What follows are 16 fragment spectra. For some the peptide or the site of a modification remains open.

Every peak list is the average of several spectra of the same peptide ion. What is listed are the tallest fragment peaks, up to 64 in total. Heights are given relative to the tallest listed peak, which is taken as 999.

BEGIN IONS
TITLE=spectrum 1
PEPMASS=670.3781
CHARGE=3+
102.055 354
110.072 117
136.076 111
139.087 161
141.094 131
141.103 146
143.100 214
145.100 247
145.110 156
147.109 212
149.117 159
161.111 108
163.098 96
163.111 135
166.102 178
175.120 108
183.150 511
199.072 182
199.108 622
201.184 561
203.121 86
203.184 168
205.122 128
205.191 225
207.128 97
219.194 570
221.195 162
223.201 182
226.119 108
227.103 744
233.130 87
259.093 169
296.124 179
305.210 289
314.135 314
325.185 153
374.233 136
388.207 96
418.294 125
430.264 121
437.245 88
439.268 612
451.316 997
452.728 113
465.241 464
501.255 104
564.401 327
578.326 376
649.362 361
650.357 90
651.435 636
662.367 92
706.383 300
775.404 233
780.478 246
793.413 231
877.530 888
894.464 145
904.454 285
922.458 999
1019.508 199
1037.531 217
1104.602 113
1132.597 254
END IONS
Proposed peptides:
* [iTRAQ8plex]-C[Carbamidomethyl]LAGSEPIPESLK[iTRAQ8plex] 99%
Peak identities: 451.316: y1, 564.401: y2, 651.435: y3, 780.478: y4, 877.530: y5, 439.268: y5^2, 465.241: b1, 578.326: b2, 649.362: b3, 706.383: b4, 793.413: b5, 922.458: b6, 1019.508: b7, 1132.597: b8, 430.264: y5-H2O^2, 775.404: b5-H2O, 904.454: b6-H2O, 437.245: a1, 894.464: a6, 1104.602: a8, 199.108: internal-EP-CO, 227.103: internal-EP, 296.124: internal-SEP-H2O, 314.135: internal-SEP, 102.055: immonium E, 305.210: whole tag, 650.357: b3 iso1

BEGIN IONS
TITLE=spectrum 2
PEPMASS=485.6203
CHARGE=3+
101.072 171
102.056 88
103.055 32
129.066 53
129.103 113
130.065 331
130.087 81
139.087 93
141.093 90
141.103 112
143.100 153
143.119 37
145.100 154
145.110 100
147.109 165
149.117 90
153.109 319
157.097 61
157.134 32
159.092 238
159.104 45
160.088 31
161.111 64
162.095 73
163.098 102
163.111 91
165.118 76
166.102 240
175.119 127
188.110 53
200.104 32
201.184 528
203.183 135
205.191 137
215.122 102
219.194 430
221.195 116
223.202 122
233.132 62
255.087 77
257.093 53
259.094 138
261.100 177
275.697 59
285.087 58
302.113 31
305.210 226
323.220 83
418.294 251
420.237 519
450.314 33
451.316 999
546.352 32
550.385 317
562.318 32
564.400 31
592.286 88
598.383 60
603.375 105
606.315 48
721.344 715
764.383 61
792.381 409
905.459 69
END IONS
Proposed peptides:
* [iTRAQ8plex]-DWDALVK[iTRAQ8plex] 99%
Peak identities: 451.316: y1, 550.385: y2, 275.697: y2^2, 420.237: b1, 606.315: b2, 721.344: b3, 792.381: b4, 905.459: b5, 764.383: a4, 159.092: immonium W, 305.210: whole tag

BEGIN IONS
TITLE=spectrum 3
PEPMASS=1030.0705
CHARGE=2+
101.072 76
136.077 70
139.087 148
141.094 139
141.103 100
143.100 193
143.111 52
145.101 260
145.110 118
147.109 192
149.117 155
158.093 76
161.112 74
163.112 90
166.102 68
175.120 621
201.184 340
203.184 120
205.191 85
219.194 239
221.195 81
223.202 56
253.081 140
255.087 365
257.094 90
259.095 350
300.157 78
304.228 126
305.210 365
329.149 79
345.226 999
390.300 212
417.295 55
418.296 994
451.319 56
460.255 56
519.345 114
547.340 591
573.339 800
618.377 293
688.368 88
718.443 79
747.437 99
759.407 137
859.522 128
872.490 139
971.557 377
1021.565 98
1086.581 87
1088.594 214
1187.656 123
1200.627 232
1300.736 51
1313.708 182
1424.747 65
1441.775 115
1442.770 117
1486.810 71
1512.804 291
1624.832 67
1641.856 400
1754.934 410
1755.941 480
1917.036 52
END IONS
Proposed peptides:
* [iTRAQ8plex]-IEAQLNDVIADLDAVR 99%
Peak identities: 175.120: y1, 345.226: y3, 460.255: y4, 573.339: y5, 688.368: y6, 759.407: y7, 872.490: y8, 971.557: y9, 1086.581: y10, 1200.627: y11, 1313.708: y12, 1441.775: y13, 1512.804: y14, 1641.856: y15, 418.296: b1, 547.340: b2, 618.377: b3, 859.522: b5, 1088.594: b7, 1187.656: b8, 1300.736: b9, 1486.810: b11, 158.093: y1-NH3, 1424.747: y13-NH3, 1624.832: y15-NH3, 390.300: a1, 519.345: a2, 1021.565: p-NH3^2, 300.157: internal-IAD, 329.149: internal-EAQ, 101.072: immonium Q, 305.210: whole tag, 1442.770: y13 iso1

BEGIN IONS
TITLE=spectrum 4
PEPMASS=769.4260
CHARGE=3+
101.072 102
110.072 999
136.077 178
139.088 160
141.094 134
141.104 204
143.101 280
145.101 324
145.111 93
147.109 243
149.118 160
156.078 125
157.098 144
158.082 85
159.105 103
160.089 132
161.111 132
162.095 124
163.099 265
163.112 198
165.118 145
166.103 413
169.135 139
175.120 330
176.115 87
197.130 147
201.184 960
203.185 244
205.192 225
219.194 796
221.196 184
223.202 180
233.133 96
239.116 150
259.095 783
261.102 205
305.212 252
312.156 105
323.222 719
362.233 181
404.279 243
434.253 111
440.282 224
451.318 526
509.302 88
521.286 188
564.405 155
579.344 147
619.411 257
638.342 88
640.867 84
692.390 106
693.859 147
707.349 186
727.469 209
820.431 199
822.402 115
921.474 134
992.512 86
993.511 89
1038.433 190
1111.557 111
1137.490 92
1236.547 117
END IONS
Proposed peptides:
* [iTRAQ8plex]-C[Carbamidomethyl]QNITAGTNTTLYLK[iTRAQ8plex] 90%
Peak identities: 451.318: y1, 564.405: y2, 727.469: y3, 707.349: b3, 820.431: b4, 921.474: b5, 992.512: b6, 101.072: immonium Q, 136.077: immonium Y, 305.212: whole tag, 993.511: b6 iso1

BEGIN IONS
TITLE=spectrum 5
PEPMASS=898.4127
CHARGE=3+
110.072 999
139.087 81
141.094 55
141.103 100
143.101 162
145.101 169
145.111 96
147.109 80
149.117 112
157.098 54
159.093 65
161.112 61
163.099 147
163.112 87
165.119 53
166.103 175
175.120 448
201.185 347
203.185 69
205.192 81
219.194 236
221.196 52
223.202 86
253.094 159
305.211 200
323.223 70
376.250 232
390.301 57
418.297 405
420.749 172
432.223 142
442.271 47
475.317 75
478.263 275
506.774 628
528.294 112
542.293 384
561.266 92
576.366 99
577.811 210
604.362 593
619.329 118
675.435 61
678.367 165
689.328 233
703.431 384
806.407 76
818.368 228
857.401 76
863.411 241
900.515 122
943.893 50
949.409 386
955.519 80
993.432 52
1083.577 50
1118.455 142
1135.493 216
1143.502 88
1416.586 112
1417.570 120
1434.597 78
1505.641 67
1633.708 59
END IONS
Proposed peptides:
* [iTRAQ8plex]-IGEVHDGAATMDWMEQEQERG 90%
Peak identities: 418.297: b1, 475.317: b2, 604.362: b3, 703.431: b4, 420.749: b5^2, 955.519: b6, 478.263: b6^2, 506.774: b7^2, 1083.577: b8, 542.293: b8^2, 577.811: b9^2, 619.329: b10-H2O^2, 390.301: a1, 576.366: a3, 675.435: a4, 253.094: internal-HD, 110.072: immonium H, 159.093: immonium W, 305.211: whole tag

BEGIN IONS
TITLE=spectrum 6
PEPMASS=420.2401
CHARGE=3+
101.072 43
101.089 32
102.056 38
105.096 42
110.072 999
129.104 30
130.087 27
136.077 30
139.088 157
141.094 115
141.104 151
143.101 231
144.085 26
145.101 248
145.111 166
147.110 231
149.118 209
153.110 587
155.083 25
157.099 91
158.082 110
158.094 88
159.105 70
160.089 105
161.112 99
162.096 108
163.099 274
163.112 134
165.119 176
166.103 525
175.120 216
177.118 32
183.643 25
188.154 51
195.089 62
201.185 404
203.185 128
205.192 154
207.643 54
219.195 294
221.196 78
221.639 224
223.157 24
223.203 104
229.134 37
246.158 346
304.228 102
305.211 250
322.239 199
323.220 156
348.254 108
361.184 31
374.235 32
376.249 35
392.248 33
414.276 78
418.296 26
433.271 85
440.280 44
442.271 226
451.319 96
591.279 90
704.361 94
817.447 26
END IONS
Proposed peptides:
* [iTRAQ8plex]-HILTEN[Deamidated]AR 99%
Peak identities: 175.120: y1, 246.158: y2, 361.184: y3, 591.279: y5, 704.361: y6, 817.447: y7, 442.271: b1, 221.639: b1^2, 158.094: y1-NH3, 229.134: y2-NH3, 376.249: b4-H2O^2, 414.276: a1, 102.056: immonium E, 110.072: immonium H, 305.211: whole tag

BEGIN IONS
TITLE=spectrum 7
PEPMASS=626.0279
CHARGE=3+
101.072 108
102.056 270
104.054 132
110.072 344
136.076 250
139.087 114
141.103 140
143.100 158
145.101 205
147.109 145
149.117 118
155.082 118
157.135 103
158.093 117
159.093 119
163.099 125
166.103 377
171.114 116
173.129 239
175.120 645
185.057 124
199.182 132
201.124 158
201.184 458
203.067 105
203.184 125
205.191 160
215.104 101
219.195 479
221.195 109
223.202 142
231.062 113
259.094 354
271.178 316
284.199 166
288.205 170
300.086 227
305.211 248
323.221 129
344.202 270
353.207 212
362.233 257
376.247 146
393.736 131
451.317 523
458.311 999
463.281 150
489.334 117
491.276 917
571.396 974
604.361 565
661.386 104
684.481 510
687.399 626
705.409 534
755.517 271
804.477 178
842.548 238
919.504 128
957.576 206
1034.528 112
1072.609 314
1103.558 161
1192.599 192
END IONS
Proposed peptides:
* [iTRAQ8plex]-GELTVDDSAIIGIIR 99%
Peak identities: 175.120: y1, 288.205: y2, 458.311: y4, 571.396: y5, 684.481: y6, 755.517: y7, 842.548: y8, 957.576: y9, 1072.609: y10, 362.233: b1, 491.276: b2, 604.361: b3, 705.409: b4, 804.477: b5, 919.504: b6, 1034.528: b7, 1192.599: b9, 158.093: y1-NH3, 271.178: y2-NH3, 687.399: b4-H2O, 1103.558: b8-H2O, 463.281: a2, 171.114: internal-IG, 173.129: internal-TV-CO, 185.057: internal-DS-H2O, 201.124: internal-TV, 203.067: internal-DS, 215.104: internal-VD, 231.062: internal-DD, 284.199: internal-IIG, 102.056: immonium E, 305.211: whole tag

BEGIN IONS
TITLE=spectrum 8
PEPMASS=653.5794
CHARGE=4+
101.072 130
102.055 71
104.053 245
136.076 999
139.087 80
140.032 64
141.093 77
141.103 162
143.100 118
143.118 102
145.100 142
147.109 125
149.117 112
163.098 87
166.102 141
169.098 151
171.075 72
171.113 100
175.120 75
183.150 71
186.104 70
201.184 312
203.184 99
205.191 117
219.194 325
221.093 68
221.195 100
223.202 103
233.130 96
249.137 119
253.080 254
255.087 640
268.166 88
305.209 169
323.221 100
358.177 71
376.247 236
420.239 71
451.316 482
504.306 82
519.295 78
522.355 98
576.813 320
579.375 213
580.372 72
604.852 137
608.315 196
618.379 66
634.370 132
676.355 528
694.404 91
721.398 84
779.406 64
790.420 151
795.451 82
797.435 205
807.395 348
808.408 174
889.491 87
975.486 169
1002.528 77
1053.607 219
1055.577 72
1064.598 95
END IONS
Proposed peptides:
* [iTRAQ8plex]-AQGDMPAYGYTPPYTDGAK[iTRAQ8plex] 99%
Peak identities: 451.316: y1, 522.355: y2, 579.375: y3, 694.404: y4, 795.451: y5, 576.813: y8^2, 376.247: b1, 504.306: b2, 676.355: b4, 807.395: b5, 975.486: b7, 779.406: a5, 358.177: internal-PPY, 101.072: immonium Q, 104.053: immonium M, 136.076: immonium Y, 305.209: whole tag, 580.372: y3 iso1, 808.408: b5 iso1

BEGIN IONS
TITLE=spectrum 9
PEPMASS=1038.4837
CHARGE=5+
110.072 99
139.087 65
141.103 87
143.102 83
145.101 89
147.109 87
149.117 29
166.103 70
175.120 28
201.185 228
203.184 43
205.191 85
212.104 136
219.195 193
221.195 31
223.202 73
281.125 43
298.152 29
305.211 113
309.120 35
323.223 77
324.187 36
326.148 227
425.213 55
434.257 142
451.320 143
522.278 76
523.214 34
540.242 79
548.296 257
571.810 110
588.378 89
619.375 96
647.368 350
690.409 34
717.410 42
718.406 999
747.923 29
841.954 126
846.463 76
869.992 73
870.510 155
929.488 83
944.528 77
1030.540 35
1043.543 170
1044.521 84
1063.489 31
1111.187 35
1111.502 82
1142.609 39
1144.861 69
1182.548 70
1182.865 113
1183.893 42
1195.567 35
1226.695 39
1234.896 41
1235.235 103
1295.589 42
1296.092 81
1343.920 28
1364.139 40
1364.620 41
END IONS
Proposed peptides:
* [iTRAQ8plex]-ENVAPNNVDNN[Deamidated]GVNTGSGGTMLHSDGSSMNN[Deamidated]DGMTK[iTRAQ8plex]DEEHK[iTRAQ8plex] 25%
* [iTRAQ8plex]-ENVAPNNVDNN[Deamidated]GVNTGSGGTMLHSDGSSMN[Deamidated]NDGMTK[iTRAQ8plex]DEEHK[iTRAQ8plex] 20%
* [iTRAQ8plex]-ENVAPNNVDNN[Deamidated]GVN[Deamidated]TGSGGTMLHSDGSSMNNDGMTK[iTRAQ8plex]DEEHK[iTRAQ8plex] 10%
* [iTRAQ8plex]-ENVAPNNVDN[Deamidated]N[Deamidated]GVNTGSGGTMLHSDGSSMNNDGMTK[iTRAQ8plex]DEEHK[iTRAQ8plex] 10%
* none of these 35%
The site of the modification is ambiguous.
Peak identities, assuming the first: 451.320: y1, 588.378: y2, 717.410: y3, 846.463: y4, 747.923: y7^2, 841.954: y9^2, 1296.092: y18^2, 1364.620: y19^2, 1111.187: y26^3, 1144.861: y27^3, 1182.865: y28^3, 1234.896: y30^3, 434.257: b1, 548.296: b2, 647.368: b3, 718.406: b4, 929.488: b6, 1043.543: b7, 1142.609: b8, 619.375: a3, 690.409: a4, 212.104: internal-PN, 326.148: internal-PNN, 425.213: internal-PNNV, 540.242: internal-PNNVD, 110.072: immonium H, 305.211: whole tag, 1235.235: y30^3 iso1

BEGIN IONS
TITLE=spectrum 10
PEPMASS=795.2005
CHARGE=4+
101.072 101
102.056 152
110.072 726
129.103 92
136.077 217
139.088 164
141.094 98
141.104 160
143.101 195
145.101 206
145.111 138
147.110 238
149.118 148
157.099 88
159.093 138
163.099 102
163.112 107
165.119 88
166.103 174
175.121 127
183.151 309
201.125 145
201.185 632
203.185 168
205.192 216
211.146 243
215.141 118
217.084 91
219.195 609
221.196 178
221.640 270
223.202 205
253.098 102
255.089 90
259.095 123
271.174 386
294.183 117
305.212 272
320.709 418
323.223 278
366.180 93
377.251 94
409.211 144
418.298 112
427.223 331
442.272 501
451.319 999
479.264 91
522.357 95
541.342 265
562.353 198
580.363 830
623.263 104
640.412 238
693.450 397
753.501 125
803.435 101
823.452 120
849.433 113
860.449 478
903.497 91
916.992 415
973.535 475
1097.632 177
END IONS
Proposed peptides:
* [iTRAQ8plex]-HVVITGGEPC[Carbamidomethyl]IHDLLPLTDLLEK[iTRAQ8plex] 99%
Peak identities: 451.319: y1, 580.363: y2, 693.450: y3, 442.272: b1, 221.640: b1^2, 541.342: b2, 271.174: b2^2, 640.412: b3, 320.709: b3^2, 753.501: b4, 377.251: b4^2, 1097.632: b8, 860.449: b13^2, 916.992: b14^2, 973.535: b15^2, 562.353: y2-H2O, 183.151: internal-LP-CO, 211.146: internal-LP, 215.141: internal-IT, 217.084: internal-TD, 253.098: internal-HD, 366.180: internal-IHD, 427.223: internal-PLTD, 479.264: internal-IHDL, 623.263: internal-PC[Carbamidomethyl]IHD, 102.056: immonium E, 110.072: immonium H, 305.212: whole tag

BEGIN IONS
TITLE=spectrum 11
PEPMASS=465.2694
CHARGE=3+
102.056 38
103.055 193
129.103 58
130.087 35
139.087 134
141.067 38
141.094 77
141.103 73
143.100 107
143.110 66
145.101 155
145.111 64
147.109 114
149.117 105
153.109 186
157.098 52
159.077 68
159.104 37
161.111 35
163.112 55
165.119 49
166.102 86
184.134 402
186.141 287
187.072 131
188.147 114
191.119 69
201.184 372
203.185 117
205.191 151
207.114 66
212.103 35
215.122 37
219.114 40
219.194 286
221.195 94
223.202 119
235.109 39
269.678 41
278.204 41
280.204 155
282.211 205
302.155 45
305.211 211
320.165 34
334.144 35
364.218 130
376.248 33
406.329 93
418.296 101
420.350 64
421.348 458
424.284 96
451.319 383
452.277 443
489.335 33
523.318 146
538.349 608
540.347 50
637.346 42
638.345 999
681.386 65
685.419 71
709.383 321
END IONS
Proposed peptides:
* [iTRAQ8plex]-FADAFSK[iTRAQ8plex] 99%
Peak identities: 451.319: y1, 538.349: y2, 269.678: y2^2, 685.419: y3, 452.277: b1, 523.318: b2, 638.345: b3, 709.383: b4, 424.284: a1, 681.386: a4, 334.144: internal-DAF, 305.211: whole tag

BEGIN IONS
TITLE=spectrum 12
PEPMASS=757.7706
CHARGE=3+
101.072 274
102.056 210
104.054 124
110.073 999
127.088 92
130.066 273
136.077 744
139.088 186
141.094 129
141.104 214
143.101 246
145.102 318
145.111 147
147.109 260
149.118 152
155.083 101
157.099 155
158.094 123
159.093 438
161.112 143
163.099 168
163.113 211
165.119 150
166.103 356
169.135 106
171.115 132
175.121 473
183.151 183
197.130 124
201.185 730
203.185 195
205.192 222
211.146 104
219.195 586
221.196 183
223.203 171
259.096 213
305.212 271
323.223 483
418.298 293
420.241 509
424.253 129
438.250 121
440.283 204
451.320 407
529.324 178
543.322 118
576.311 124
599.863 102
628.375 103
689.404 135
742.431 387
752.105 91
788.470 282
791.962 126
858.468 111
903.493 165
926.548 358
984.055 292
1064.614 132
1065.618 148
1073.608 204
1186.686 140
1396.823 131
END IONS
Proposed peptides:
* [iTRAQ8plex]-DGIREPILGLDVLQTATR 99%
Peak identities: 175.121: y1, 576.311: y5, 689.404: y6, 788.470: y7, 903.493: y8, 1073.608: y10, 1186.686: y11, 1396.823: y13, 926.548: y17^2, 420.241: b1, 438.250: b5^2, 543.322: b7^2, 599.863: b8^2, 628.375: b9^2, 742.431: b11^2, 791.962: b12^2, 158.094: y1-NH3, 858.468: b5-NH3, 752.105: p-NH3^3, 101.072: immonium Q, 102.056: immonium E, 305.212: whole tag

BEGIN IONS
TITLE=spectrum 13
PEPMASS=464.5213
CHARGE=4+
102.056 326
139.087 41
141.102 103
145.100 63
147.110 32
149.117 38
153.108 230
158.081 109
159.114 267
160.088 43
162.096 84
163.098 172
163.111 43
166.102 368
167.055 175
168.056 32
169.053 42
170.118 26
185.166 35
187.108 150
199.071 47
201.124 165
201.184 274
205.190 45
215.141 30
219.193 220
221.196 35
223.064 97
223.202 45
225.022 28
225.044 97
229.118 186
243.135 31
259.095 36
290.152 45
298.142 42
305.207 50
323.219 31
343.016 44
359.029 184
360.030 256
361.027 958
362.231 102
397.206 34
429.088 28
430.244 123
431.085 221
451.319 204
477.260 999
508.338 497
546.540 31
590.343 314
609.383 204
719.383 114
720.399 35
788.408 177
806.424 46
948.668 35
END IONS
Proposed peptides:
* [iTRAQ8plex]-GDLESVLDLTGK[iTRAQ8plex] 99%
Peak identities: 451.319: y1, 508.338: y2, 609.383: y3, 362.231: b1, 477.260: b2, 590.343: b3, 719.383: b4, 806.424: b5, 788.408: b5-H2O, 102.056: immonium E, 305.207: whole tag

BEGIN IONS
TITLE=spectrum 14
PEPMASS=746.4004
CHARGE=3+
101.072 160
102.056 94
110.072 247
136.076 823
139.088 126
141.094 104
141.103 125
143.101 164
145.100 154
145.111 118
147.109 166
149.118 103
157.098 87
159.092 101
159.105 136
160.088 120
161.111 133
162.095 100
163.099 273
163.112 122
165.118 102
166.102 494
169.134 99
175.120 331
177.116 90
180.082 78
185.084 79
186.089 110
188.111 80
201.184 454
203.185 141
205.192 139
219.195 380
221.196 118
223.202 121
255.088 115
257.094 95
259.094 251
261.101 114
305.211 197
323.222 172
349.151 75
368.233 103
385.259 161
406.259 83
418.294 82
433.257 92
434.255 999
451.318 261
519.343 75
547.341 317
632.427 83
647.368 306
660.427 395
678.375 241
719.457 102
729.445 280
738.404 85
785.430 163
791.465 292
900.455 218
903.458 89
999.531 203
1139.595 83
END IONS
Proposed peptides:
* [iTRAQ8plex]-EPFLYGQVVDNTGQPIR 99%
Peak identities: 175.120: y1, 385.259: y3, 785.430: y7, 900.455: y8, 999.531: y9, 434.255: b1, 678.375: b3, 791.465: b4, 1139.595: b7, 368.233: y3-NH3, 406.259: a1, 349.151: internal-YGQ, 101.072: immonium Q, 102.056: immonium E, 136.076: immonium Y, 305.211: whole tag

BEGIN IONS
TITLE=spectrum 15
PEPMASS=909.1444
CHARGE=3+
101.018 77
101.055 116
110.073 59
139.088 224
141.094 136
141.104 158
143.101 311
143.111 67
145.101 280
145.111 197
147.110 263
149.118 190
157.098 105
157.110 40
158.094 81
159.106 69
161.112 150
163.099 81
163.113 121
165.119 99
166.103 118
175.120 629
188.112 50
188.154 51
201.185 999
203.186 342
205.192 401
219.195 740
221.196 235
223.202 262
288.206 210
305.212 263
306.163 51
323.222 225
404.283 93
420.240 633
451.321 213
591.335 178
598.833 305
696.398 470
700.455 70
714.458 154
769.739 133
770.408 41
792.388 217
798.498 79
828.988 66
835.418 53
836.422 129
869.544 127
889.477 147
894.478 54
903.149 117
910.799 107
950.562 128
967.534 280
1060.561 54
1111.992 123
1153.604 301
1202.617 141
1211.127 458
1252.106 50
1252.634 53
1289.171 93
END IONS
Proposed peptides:
* [iTRAQ8plex]-DWADRPGEENK[iTRAQ8plex]VEAITMR 90%
Peak identities: 175.120: y1, 306.163: y2, 591.335: y5, 889.477: y13^2, 967.534: y14^2, 1060.561: y16^2, 1153.604: y17^2, 420.240: b1, 792.388: b4, 157.110: y1-H2O, 158.094: y1-NH3, 903.149: p-H2O^3, 305.212: whole tag

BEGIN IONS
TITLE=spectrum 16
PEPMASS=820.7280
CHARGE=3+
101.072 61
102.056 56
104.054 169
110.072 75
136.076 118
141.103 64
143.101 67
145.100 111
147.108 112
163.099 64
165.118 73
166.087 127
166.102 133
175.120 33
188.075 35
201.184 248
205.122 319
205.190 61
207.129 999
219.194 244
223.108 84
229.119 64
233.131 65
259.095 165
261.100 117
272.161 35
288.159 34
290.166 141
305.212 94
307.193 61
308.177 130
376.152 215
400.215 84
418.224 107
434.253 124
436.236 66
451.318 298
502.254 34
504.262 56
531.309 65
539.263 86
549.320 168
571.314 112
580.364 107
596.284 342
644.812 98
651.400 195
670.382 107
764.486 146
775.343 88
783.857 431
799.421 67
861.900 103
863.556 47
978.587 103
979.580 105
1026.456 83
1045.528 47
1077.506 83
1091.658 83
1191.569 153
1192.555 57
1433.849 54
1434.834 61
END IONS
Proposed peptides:
* [iTRAQ8plex]-EHVEYDNPYDVGMTGLIGF 99%
Peak identities: 166.087: y1, 223.108: y2, 434.253: b1, 571.314: b2, 670.382: b3, 799.421: b4, 400.215: b4^2, 1077.506: b6, 539.263: b6^2, 1191.569: b7, 596.284: b7^2, 644.812: b8^2, 783.857: b10^2, 861.900: b12^2, 775.343: b10-NH3^2, 272.161: internal-TGL, 376.152: internal-PYD, 102.056: immonium E, 104.054: immonium M, 110.072: immonium H, 136.076: immonium Y, 305.212: whole tag, 1192.555: b7 iso1

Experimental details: Origin (species): Escherichia coli. Fragmentation technique: HCD.